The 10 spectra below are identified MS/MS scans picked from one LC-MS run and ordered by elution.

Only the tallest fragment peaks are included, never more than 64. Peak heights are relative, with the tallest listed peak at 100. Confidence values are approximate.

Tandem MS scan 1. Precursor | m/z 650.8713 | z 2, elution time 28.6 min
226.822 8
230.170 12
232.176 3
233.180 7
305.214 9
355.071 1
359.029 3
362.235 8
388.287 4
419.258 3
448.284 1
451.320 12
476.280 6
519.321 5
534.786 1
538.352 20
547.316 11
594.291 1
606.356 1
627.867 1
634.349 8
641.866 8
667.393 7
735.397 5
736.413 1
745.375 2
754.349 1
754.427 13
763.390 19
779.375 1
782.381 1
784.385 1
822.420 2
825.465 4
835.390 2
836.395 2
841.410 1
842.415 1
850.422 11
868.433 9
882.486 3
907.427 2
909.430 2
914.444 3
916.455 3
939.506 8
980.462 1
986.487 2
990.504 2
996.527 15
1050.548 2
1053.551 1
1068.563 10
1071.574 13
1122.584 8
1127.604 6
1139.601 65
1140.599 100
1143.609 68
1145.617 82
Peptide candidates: {"[TMTpro]-GGGASESK[TMTpro]": "almost certain"}
Modified residues: a TMTpro tag on the N-terminus and a TMTpro tag on K8 | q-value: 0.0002
Explained peaks: 451.32 -> y1, 538.35 -> y2, 667.39 -> y3, 754.43 -> y4, 825.47 -> y5, 882.49 -> y6, 939.51 -> y7, 362.24 -> b1, 419.26 -> b2, 476.28 -> b3, 547.32 -> b4, 634.35 -> b5, 763.39 -> b6, 850.42 -> b7, 736.41 -> y4-H2O, 745.38 -> b6-H2O, 448.28 -> a3, 519.32 -> a4, 606.36 -> a5, 735.40 -> a6, 641.87 -> precursor-H2O++, 305.21 -> tag ion

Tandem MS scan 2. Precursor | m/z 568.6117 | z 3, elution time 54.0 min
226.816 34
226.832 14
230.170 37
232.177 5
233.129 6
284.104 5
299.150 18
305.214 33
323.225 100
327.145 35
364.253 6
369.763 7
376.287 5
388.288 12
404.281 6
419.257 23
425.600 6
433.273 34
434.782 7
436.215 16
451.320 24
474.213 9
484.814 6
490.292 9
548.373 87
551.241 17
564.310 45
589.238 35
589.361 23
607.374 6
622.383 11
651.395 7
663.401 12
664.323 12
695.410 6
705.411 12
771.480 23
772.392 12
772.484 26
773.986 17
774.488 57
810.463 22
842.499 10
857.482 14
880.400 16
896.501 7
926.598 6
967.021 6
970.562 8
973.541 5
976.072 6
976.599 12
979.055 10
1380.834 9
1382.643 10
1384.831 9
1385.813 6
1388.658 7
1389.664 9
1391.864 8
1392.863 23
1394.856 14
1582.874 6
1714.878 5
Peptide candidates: {"[TMTpro]-QMPYSELDSSSR": "highly likely"}
Modified residues: a TMTpro tag on the N-terminus | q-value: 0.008
Explained peaks: 436.22 -> y4, 551.24 -> y5, 664.32 -> y6, 880.40 -> y8, 433.27 -> b1, 564.31 -> b2, 305.21 -> tag ion

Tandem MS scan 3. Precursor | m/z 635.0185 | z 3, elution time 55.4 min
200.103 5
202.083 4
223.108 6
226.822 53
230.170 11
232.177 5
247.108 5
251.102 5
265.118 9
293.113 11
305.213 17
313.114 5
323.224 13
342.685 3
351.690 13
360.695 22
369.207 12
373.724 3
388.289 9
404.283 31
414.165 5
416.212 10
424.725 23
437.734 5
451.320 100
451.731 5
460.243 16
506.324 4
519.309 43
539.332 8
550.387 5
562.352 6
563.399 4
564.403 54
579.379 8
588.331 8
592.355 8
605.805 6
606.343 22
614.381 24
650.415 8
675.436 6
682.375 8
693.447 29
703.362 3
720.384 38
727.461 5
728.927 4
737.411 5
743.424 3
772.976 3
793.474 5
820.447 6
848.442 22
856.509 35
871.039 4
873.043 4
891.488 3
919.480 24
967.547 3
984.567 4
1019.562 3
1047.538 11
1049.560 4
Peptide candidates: {"[TMTpro]-VDSNQAQYELK[TMTpro]": "almost certain"}
Modified residues: a TMTpro tag on the N-terminus and a TMTpro tag on K11 | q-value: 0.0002
Explained peaks: 451.32 -> y1, 564.40 -> y2, 693.45 -> y3, 856.51 -> y4, 984.57 -> y5, 404.28 -> b1, 519.31 -> b2, 606.34 -> b3, 720.38 -> b4, 848.44 -> b5, 919.48 -> b6, 1047.54 -> b7, 675.44 -> y3-H2O, 967.55 -> y5-NH3, 588.33 -> b3-H2O, 703.36 -> b4-NH3, 820.45 -> a5, 891.49 -> a6, 200.10 -> internal-QA, 202.08 -> internal-SN, 265.12 -> internal-YE-CO, 293.11 -> internal-YE, 305.21 -> tag ion

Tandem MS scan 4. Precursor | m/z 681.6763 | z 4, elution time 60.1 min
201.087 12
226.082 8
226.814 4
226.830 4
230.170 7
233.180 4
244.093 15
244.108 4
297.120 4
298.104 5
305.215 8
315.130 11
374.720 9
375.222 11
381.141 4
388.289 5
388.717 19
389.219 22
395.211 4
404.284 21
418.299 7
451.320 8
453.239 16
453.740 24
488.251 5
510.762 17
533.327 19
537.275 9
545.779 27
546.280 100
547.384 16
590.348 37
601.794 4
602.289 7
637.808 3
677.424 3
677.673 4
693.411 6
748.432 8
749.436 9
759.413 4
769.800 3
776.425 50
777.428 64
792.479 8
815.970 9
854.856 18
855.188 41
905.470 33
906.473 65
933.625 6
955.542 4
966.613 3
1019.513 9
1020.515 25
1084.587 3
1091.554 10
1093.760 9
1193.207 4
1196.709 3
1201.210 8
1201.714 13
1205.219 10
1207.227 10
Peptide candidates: {"[TMTpro]-LSTSVYENK[TMTpro]PLK[TMTpro]K[TMTpro]": "highly likely"}
Modified residues: a TMTpro tag on the N-terminus, a TMTpro tag on K9, a TMTpro tag on K12 and a TMTpro tag on K13 | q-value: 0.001
Explained peaks: 451.32 -> y1, 1093.76 -> y4, 547.38 -> y4++, 966.61 -> y8++, 418.30 -> b1, 693.41 -> b4, 792.48 -> b5, 955.54 -> b6, 1084.59 -> b7, 815.97 -> b9++, 677.42 -> precursor-NH3++++, 305.22 -> tag ion, 677.67 -> precursor-NH3++++ M+1

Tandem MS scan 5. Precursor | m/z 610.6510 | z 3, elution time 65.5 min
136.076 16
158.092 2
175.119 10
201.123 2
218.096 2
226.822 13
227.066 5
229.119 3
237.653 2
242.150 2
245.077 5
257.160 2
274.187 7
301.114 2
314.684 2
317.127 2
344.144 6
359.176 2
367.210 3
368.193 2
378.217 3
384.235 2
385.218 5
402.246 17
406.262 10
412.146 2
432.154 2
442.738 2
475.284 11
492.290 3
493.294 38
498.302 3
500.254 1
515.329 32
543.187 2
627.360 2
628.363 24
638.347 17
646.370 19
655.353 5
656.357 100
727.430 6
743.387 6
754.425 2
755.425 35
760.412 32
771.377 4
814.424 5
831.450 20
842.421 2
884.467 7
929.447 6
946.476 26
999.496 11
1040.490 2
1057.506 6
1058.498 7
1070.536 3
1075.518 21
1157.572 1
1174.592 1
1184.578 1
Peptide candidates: {"[TMTpro]-TSYVEDANMLQVR": "almost certain"}
Modified residues: a TMTpro tag on the N-terminus | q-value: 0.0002
Explained peaks: 175.12 -> y1, 274.19 -> y2, 402.25 -> y3, 515.33 -> y4, 646.37 -> y5, 760.41 -> y6, 831.45 -> y7, 946.48 -> y8, 1075.52 -> y9, 1174.59 -> y10, 406.26 -> b1, 493.29 -> b2, 656.36 -> b3, 755.43 -> b4, 884.47 -> b5, 999.50 -> b6, 1070.54 -> b7, 1184.58 -> b8, 158.09 -> y1-NH3, 257.16 -> y2-NH3, 384.24 -> y3-H2O, 385.22 -> y3-NH3, 498.30 -> y4-NH3, 743.39 -> y6-NH3, 814.42 -> y7-NH3, 929.45 -> y8-NH3, 1057.51 -> y9-H2O, 1058.50 -> y9-NH3, 1157.57 -> y10-NH3, 475.28 -> b2-H2O, 638.35 -> b3-H2O, 628.36 -> a3, 727.43 -> a4, 201.12 -> internal-VE-CO, 227.07 -> internal-ED-H2O, 229.12 -> internal-VE, 242.15 -> internal-LQ, 245.08 -> internal-ED, 301.11 -> internal-DAN, 317.13 -> internal-ANM, 344.14 -> internal-VED, 359.18 -> internal-NML, 432.15 -> internal-DANM, 136.08 -> Imm-Y

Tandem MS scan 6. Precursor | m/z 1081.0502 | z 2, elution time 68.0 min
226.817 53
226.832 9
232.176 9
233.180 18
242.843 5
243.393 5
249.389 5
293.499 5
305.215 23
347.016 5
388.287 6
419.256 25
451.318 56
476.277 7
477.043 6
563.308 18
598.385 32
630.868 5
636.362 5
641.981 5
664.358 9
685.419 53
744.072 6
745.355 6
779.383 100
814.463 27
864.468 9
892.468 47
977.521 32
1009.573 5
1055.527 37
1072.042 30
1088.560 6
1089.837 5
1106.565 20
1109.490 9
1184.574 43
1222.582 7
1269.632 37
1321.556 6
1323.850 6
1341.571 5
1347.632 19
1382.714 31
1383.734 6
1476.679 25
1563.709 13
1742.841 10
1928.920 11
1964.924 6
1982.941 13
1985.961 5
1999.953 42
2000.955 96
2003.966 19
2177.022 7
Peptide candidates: {"[TMTpro]-NGSTDIYEYESFK[TMTpro]": "almost certain"}
Modified residues: a TMTpro tag on the N-terminus and a TMTpro tag on K13 | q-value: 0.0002
Explained peaks: 451.32 -> y1, 598.39 -> y2, 685.42 -> y3, 814.46 -> y4, 977.52 -> y5, 1106.57 -> y6, 1269.63 -> y7, 1382.71 -> y8, 1742.84 -> y12, 419.26 -> b1, 476.28 -> b2, 563.31 -> b3, 664.36 -> b4, 779.38 -> b5, 892.47 -> b6, 1055.53 -> b7, 1184.57 -> b8, 1347.63 -> b9, 1476.68 -> b10, 1563.71 -> b11, 1088.56 -> y6-H2O, 636.36 -> a4, 864.47 -> a6, 1072.04 -> precursor-H2O++, 305.22 -> tag ion

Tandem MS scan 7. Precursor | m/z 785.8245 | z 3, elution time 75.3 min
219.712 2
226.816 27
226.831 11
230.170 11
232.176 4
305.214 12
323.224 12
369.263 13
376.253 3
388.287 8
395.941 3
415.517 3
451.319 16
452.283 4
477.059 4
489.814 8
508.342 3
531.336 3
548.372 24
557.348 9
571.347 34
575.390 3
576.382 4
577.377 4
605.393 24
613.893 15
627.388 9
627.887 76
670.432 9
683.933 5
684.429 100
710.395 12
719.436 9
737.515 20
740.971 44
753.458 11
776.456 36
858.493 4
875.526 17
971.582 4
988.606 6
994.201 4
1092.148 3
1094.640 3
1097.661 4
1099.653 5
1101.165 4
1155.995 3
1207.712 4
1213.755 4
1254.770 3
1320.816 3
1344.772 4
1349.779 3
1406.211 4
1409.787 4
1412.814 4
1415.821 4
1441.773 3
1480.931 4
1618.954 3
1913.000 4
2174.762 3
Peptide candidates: {"[TMTpro]-K[TMTpro]PGSYLLLVGNGPK[TMTpro]": "almost certain"}
Modified residues: a TMTpro tag on the N-terminus, a TMTpro tag on K1 and a TMTpro tag on K14 | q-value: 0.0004
Explained peaks: 451.32 -> y1, 548.37 -> y2, 605.39 -> y3, 719.44 -> y4, 776.46 -> y5, 875.53 -> y6, 988.61 -> y7, 1618.95 -> y13, 737.52 -> b1, 369.26 -> b1++, 489.81 -> b4++, 571.35 -> b5++, 1254.77 -> b6, 627.89 -> b6++, 684.43 -> b7++, 1480.93 -> b8, 740.97 -> b8++, 858.49 -> y6-NH3, 971.58 -> y7-NH3, 305.21 -> tag ion

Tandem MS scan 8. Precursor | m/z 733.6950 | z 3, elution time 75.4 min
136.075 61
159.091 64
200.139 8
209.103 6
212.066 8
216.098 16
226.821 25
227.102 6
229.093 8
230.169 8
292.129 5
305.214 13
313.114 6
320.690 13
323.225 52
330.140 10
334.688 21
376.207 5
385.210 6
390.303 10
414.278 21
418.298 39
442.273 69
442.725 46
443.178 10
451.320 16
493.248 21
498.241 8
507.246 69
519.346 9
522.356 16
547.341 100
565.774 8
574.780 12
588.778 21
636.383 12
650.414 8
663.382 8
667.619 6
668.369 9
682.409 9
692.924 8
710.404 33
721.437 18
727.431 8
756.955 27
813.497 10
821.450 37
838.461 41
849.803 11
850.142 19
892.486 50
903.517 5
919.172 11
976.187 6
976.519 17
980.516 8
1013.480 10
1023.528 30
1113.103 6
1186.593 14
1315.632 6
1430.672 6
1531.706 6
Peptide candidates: {"[TMTpro]-HPETDEYMASADLFLR": "almost certain"}
Modified residues: a TMTpro tag on the N-terminus | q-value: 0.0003
Explained peaks: 663.38 -> y5, 821.45 -> y7, 892.49 -> y8, 1023.53 -> y9, 1186.59 -> y10, 1315.63 -> y11, 1430.67 -> y12, 1531.71 -> y13, 442.27 -> b1, 668.37 -> b3, 334.69 -> b3++, 385.21 -> b4++, 442.73 -> b5++, 1013.48 -> b6, 507.25 -> b6++, 588.78 -> b7++, 376.21 -> b4-H2O++, 498.24 -> b6-H2O++, 414.28 -> a1, 227.10 -> internal-PE, 443.18 -> internal-PETD, 136.08 -> Imm-Y, 305.21 -> tag ion

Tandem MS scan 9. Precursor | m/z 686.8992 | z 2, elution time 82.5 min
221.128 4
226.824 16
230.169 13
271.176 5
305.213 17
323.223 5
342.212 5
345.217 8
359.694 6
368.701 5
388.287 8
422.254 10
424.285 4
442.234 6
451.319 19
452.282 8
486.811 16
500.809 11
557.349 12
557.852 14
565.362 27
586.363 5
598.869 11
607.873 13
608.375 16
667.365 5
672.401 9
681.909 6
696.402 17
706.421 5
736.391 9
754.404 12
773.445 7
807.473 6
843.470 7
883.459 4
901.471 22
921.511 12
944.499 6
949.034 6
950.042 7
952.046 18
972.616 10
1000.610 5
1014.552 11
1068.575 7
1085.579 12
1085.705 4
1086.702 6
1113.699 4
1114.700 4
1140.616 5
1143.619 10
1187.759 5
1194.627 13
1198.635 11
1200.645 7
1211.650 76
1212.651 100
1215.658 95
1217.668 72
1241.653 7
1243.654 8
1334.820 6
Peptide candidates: {"[TMTpro]-FNTSFLALR": "highly likely"}
Modified residues: a TMTpro tag on the N-terminus | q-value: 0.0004
Explained peaks: 706.42 -> y6, 807.47 -> y7, 921.51 -> y8, 452.28 -> b1, 667.37 -> b3, 754.40 -> b4, 901.47 -> b5, 1014.55 -> b6, 1085.58 -> b7, 271.18 -> y2-NH3, 342.21 -> y3-NH3, 736.39 -> b4-H2O, 883.46 -> b5-H2O, 1068.58 -> b7-NH3, 424.29 -> a1, 305.21 -> tag ion

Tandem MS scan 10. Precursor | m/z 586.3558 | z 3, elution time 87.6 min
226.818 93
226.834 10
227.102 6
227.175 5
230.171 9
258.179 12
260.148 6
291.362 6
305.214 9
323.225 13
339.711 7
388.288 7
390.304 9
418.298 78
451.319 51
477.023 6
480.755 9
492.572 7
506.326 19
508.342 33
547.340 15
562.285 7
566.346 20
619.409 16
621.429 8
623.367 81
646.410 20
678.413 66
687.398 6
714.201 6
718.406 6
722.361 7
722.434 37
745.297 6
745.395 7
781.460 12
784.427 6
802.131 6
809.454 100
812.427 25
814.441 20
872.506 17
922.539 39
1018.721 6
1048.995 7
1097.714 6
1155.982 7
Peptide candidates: {"[TMTpro]-IPYMIIVGDK[TMTpro]": "almost certain"}
Modified residues: a TMTpro tag on the N-terminus and a TMTpro tag on K10 | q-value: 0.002
Explained peaks: 451.32 -> y1, 566.35 -> y2, 623.37 -> y3, 722.43 -> y4, 418.30 -> b1, 678.41 -> b3, 809.45 -> b4, 922.54 -> b5, 390.30 -> a1, 781.46 -> a4, 227.18 -> internal-II, 305.21 -> tag ion

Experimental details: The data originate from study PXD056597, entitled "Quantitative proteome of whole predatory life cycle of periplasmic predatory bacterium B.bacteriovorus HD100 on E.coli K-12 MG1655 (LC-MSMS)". Sample from Bdellovibrio bacteriovorus HD100. Sample conditions: strain: HD100 and K-12 MG1655; material: cell pellet; genotype: wild type; medium: Ca/HEPES buffer. Proteins were subjected to digestion with trypsin. What were the spectra measured on? Orbitrap Fusion Lumos.